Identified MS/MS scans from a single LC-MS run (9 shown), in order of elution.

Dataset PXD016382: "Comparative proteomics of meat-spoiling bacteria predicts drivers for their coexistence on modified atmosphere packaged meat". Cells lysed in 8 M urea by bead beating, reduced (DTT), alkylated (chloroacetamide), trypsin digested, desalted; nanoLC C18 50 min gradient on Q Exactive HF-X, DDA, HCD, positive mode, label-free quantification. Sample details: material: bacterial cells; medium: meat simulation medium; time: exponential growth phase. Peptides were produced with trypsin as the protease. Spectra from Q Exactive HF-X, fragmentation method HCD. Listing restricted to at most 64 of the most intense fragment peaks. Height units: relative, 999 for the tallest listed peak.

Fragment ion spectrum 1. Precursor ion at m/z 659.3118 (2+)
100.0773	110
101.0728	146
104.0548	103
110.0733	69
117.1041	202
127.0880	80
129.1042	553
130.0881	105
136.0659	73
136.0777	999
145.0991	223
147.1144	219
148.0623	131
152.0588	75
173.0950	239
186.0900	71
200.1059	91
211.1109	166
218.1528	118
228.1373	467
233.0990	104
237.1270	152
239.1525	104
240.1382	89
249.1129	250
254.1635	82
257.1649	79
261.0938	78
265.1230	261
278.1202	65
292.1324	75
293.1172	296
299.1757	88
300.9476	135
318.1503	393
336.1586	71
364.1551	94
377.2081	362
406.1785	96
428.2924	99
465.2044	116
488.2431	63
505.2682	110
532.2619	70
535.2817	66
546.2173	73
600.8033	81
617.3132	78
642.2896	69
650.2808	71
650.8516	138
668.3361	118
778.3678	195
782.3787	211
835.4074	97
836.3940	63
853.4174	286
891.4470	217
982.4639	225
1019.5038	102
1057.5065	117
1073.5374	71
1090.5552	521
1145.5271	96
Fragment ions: 101.0728 -> immonium Q, 136.0777 -> immonium Y, 145.0991 -> a2, 148.0623 -> y1, 173.0950 -> b2, 249.1129 -> y2, 318.1503 -> b3-H2O, 336.1586 -> b3, 364.1551 -> internal YEA, 377.2081 -> y3, 406.1785 -> internal NYQ, 465.2044 -> b4, 488.2431 -> y4-NH3, 505.2682 -> y4, 650.2808 -> b6, 668.3361 -> y5, 782.3787 -> y6, 835.4074 -> y7-H2O, 836.3940 -> y7-NH3, 853.4174 -> y7, 982.4639 -> y8, 1145.5271 -> y9
Peptide matches:
1) ATYEANYQKTE | high, 99%
Modifications: none | Chemical formula: C57H84N14O22 | Calculated mass: 1316.5885 Da | Bond coverage: 9 of 10 | Protein: DNA translocase stage III sporulation protein (CKN69_08355, A0A7Z8CYU1) | Position in protein: 893-903

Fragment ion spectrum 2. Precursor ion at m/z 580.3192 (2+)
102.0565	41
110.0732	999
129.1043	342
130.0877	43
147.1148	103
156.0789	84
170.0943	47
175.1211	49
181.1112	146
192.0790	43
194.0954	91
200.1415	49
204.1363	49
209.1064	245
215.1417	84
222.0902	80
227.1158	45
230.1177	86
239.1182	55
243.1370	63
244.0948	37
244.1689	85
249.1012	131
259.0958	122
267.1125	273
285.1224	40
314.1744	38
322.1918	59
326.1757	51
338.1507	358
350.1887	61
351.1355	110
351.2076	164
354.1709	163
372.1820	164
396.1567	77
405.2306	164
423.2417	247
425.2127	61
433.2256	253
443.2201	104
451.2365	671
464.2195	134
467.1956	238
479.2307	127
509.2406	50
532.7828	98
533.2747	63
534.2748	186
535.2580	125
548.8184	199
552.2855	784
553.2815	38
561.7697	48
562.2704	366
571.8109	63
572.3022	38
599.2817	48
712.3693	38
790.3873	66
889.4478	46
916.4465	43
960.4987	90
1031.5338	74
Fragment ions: 129.1043 -> y1-H2O, 130.0877 -> y1-NH3, 147.1148 -> y1, 200.1415 -> b2, 243.1370 -> b5^2, 244.1689 -> y2, 571.8109 -> parent-NH3^2, 572.3022 -> b6, 790.3873 -> y7, 889.4478 -> y8, 916.4465 -> b9, 960.4987 -> y9, 1031.5338 -> y10
Peptide matches:
1) KAAVDSLAC(cam)PK | fairly high, 90%
Modifications: carbamidomethylation on C9 | Chemical formula: C49H86N14O16S | Calculated mass: 1158.6067 Da | Bond coverage: 8 of 10 | Protein: Glutamate racemase (murI, A0A2R8A1S9) | Position in protein: 136-146

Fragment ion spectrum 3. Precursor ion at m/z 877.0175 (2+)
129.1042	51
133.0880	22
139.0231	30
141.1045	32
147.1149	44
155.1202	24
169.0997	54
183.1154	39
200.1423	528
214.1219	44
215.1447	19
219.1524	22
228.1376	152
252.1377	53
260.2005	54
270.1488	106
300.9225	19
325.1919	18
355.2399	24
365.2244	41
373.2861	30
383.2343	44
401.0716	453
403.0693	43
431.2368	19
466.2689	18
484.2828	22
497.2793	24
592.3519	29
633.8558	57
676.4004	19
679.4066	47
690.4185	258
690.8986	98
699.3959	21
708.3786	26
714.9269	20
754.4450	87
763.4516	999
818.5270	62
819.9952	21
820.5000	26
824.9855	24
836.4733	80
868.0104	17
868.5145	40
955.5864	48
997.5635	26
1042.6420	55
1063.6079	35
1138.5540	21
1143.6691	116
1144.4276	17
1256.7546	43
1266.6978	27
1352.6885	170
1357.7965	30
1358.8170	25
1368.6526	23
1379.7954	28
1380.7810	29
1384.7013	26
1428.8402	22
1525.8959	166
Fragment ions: 129.1042 -> y1-H2O, 141.1045 -> internal PA-CO, 147.1149 -> y1, 169.0997 -> internal PA, 200.1423 -> a2, 228.1376 -> b2, 252.1377 -> internal PAT-H2O, 260.2005 -> y2, 270.1488 -> internal PAT, 325.1919 -> b3, 373.2861 -> y3, 383.2343 -> internal IPAT, 431.2368 -> internal PGYL, 484.2828 -> internal PATIT, 497.2793 -> b5, 592.3519 -> b6-H2O, 679.4066 -> y12^2, 714.9269 -> y13^2, 754.4450 -> y14-H2O^2, 763.4516 -> y14^2, 818.5270 -> y7, 819.9952 -> y15^2, 820.5000 -> y15^2+i, 868.0104 -> parent-H2O^2, 955.5864 -> y8, 1063.6079 -> b10, 1143.6691 -> y10, 1256.7546 -> y11, 1357.7965 -> y12, 1428.8402 -> y13, 1525.8959 -> y14
Peptide matches:
1) NIPATITSHKPGYLIK | high, 99%
Modifications: none | Chemical formula: C81H133N21O22 | Calculated mass: 1751.9934 Da | Bond coverage: 12 of 15

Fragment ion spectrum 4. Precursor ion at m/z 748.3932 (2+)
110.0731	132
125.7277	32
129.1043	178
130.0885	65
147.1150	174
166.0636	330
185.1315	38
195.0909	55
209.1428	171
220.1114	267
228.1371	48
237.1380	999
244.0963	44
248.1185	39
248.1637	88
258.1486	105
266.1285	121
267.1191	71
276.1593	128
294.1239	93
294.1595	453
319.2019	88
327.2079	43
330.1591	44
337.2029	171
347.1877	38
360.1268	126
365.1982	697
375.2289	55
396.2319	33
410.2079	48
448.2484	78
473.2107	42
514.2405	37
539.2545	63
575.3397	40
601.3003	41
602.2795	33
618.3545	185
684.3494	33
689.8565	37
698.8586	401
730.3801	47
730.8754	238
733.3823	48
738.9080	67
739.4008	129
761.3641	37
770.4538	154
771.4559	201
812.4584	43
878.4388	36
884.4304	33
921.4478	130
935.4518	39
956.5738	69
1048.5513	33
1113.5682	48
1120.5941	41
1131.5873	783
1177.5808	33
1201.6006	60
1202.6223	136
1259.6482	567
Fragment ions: 110.0731 -> immonium H, 129.1043 -> y1-H2O, 130.0885 -> y1-NH3, 147.1150 -> y1, 195.0909 -> internal HG, 209.1428 -> a2, 237.1380 -> b2, 248.1637 -> y2, 266.1285 -> internal HGA, 294.1595 -> b3, 319.2019 -> y3, 337.2029 -> a4, 347.1877 -> b4-H2O, 365.1982 -> b4, 448.2484 -> y4, 514.2405 -> internal PLGMD, 575.3397 -> b6, 618.3545 -> y6, 689.8565 -> y14-H2O^2, 698.8586 -> y14^2, 733.3823 -> y7, 878.4388 -> b9, 921.4478 -> y9, 935.4518 -> b10, 1113.5682 -> y11-H2O, 1131.5873 -> y11, 1177.5808 -> b12, 1202.6223 -> y12, 1259.6482 -> y13
Peptide matches:
1) VHGAPLGMDGIEATK | high, 99%
Modifications: none | Chemical formula: C64H106N18O21S | Calculated mass: 1494.7501 Da | Bond coverage: 12 of 14 | Protein: Transketolase (tkt, A0AAW8R8E8) | Position in protein: 261-275

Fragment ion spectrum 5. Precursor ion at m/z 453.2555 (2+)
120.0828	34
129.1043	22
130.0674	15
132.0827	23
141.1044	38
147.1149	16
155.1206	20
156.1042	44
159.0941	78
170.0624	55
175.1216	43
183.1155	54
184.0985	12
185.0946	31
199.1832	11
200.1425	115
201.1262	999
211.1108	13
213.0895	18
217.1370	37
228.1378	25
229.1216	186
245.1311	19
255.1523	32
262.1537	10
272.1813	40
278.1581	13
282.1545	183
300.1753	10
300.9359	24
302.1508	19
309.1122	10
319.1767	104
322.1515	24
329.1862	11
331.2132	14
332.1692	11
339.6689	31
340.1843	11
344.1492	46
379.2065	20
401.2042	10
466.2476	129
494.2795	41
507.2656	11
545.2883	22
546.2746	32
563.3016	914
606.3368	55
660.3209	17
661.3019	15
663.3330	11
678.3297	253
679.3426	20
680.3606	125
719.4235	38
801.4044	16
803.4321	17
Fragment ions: 129.1043 -> y1-H2O, 147.1149 -> y1, 159.0941 -> immonium W, 245.1311 -> y4-H2O^2, 272.1813 -> a2, 278.1581 -> y2, 300.1753 -> b2, 379.2065 -> y3, 507.2656 -> y4, 606.3368 -> y5, 719.4235 -> y6
Peptide matches:
1) WLVQTMK | fairly high, 90%
Modifications: none | Chemical formula: C42H68N10O10S | Calculated mass: 904.4841 Da | Bond coverage: 6 of 6

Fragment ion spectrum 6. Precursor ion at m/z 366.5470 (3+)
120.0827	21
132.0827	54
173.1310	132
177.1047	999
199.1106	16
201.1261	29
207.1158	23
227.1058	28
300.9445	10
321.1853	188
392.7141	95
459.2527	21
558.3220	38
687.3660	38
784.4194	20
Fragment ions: 120.0827 -> immonium F, 173.1310 -> a2, 201.1261 -> b2, 392.7141 -> y6^2, 459.2527 -> y3, 558.3220 -> y4, 687.3660 -> y5, 784.4194 -> y6
Peptide matches:
1) SILPEVHFR | high, 99%
Modifications: none | Chemical formula: C51H80N14O13 | Calculated mass: 1096.6029 Da | Bond coverage: 5 of 8

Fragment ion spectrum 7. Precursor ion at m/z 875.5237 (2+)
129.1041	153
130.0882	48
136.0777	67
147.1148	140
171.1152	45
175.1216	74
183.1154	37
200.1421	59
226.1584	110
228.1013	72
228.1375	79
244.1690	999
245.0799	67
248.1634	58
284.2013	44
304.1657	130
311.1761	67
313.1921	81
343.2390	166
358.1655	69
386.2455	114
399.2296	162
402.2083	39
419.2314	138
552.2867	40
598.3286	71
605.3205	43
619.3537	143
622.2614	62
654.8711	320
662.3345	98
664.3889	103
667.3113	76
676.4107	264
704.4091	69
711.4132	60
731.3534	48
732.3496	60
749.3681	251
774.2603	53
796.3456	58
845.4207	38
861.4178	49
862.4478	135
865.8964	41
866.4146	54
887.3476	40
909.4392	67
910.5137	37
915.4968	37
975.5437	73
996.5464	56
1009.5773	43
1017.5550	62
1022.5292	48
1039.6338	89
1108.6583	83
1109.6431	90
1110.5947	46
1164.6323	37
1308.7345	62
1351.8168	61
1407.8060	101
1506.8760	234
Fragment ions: 129.1041 -> y1-H2O, 130.0882 -> y1-NH3, 147.1148 -> y1, 171.1152 -> b2, 226.1584 -> y2-H2O, 244.1690 -> y2, 284.2013 -> b3, 313.1921 -> internal PSK, 343.2390 -> y3, 399.2296 -> b4, 598.3286 -> internal PSKGEV, 619.3537 -> b12^2, 654.8711 -> b13^2, 676.4107 -> y13^2, 704.4091 -> b14^2, 711.4132 -> b7, 996.5464 -> b10, 1039.6338 -> y10, 1109.6431 -> b11, 1308.7345 -> b13, 1351.8168 -> y13, 1407.8060 -> b14, 1506.8760 -> b15
Peptide matches:
1) LGLDPSKGEVLQAVVPK | high, 99%
Modifications: none | Chemical formula: C79H136N20O24 | Calculated mass: 1749.0036 Da | Bond coverage: 11 of 16 | Protein: Cupin domain-containing protein (MX635_01885, A0AAW8R666) | Position in protein: 93-109

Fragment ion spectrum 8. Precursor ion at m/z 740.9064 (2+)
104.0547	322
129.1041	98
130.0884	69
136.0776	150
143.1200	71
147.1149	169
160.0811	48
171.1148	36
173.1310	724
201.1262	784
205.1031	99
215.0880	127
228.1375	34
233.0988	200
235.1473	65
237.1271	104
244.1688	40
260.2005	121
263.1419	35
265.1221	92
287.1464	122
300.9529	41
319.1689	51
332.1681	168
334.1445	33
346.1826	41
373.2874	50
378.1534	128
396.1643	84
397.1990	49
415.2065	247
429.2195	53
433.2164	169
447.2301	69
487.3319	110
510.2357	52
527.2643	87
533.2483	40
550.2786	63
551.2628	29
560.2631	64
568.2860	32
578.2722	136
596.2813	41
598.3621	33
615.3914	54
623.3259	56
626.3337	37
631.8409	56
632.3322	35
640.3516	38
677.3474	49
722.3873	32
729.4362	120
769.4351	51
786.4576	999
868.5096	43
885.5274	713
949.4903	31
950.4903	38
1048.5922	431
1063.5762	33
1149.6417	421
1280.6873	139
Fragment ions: 104.0547 -> immonium M, 129.1041 -> y1-H2O, 130.0884 -> y1-NH3, 136.0776 -> immonium Y, 147.1149 -> y1, 173.1310 -> a2, 201.1262 -> b2, 205.1031 -> internal MT-CO, 215.0880 -> internal MT-H2O, 228.1375 -> internal NL, 233.0988 -> internal MT, 235.1473 -> internal YV-CO, 237.1271 -> internal TY-CO, 260.2005 -> y2, 263.1419 -> internal YV, 265.1221 -> internal TY, 332.1681 -> b3, 346.1826 -> internal LMT, 373.2874 -> y3, 378.1534 -> internal MTY-H2O, 396.1643 -> internal MTY, 415.2065 -> b4-H2O, 433.2164 -> b4, 487.3319 -> y4, 568.2860 -> a5, 578.2722 -> b5-H2O, 596.2813 -> b5, 598.3621 -> y5-NH3, 615.3914 -> y5, 631.8409 -> y11-H2O^2, 632.3322 -> y11-NH3^2, 677.3474 -> b6-H2O, 729.4362 -> y6, 769.4351 -> y7-NH3, 786.4576 -> y7, 885.5274 -> y8, 1048.5922 -> y9, 1149.6417 -> y10, 1280.6873 -> y11
Peptide matches:
1) SLMTYVGNQNLLK | high, 99%
Modifications: none | Chemical formula: C65H109N17O20S | Calculated mass: 1479.7755 Da | Bond coverage: 11 of 12 | Protein: Cd(2+)-exporting ATPase (cadA, A0A7Z8CZW0) | Position in protein: 348-360

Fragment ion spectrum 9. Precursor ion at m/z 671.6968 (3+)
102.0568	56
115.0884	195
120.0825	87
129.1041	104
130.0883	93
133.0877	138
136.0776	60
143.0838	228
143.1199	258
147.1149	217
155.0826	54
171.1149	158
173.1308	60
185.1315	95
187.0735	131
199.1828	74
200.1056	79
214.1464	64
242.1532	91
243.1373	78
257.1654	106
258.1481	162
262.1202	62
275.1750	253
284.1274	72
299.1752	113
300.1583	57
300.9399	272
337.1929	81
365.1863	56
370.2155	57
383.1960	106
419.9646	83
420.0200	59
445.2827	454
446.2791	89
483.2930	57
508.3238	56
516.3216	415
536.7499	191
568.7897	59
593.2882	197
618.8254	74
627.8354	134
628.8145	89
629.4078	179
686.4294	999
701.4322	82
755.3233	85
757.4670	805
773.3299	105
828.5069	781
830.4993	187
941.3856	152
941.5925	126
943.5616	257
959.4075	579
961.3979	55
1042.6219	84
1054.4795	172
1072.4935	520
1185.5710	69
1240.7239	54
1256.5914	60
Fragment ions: 102.0568 -> immonium E, 115.0884 -> a2, 129.1041 -> y1-H2O, 130.0883 -> y1-NH3, 143.0838 -> b2, 143.1199 -> internal LG-CO, 147.1149 -> y1, 171.1149 -> internal LG, 185.1315 -> internal LA, 187.0735 -> internal GE, 200.1056 -> b3, 242.1532 -> internal IQ, 243.1373 -> internal EL, 257.1654 -> y2-H2O, 258.1481 -> y2-NH3, 275.1750 -> y2, 299.1752 -> internal GIQ, 300.1583 -> internal LGE, 370.2155 -> internal AGIQ, 445.2827 -> y4, 516.3216 -> y5, 629.4078 -> y6, 686.4294 -> y7, 755.3233 -> b8-H2O, 757.4670 -> y8, 828.5069 -> y9, 941.5925 -> y10, 959.4075 -> b10, 1054.4795 -> b11-H2O, 1072.4935 -> b11, 1185.5710 -> b12
Peptide matches:
1) AAGETDDLGELLAAGLAGIQK | high, 99%
Modifications: none | Chemical formula: C86H145N23O32 | Calculated mass: 2012.0426 Da | Bond coverage: 12 of 20 | Protein: phosphoenolpyruvate--glycerone phosphotransferase (dhaL, A0A2R8A430) | Position in protein: 92-112